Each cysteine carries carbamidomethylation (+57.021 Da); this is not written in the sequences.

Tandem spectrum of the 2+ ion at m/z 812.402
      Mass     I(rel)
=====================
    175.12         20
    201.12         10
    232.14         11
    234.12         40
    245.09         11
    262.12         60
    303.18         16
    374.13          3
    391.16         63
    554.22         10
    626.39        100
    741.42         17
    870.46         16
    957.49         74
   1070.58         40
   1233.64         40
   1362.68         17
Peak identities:
175.12: y1
232.14: y2
303.18: y3
626.39: y6
741.42: y7
870.46: y8
957.49: y9
1070.58: y10
1233.64: y11
1362.68: y12
262.12: b2
391.16: b3
554.22: b4
245.09: b2-NH3
374.13: b3-NH3
234.12: a2
201.12: int. LS
Possible identities:
  NFEYLSEDPILAGR: 50%
  NFEYLSEDPLLAGR: 50%

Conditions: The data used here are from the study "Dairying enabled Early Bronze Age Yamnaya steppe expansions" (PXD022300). Sample details: organism: Homo sapiens; material: dental calculus (ancient). Digestion protease: trypsin. Instrument: Q Exactive HF.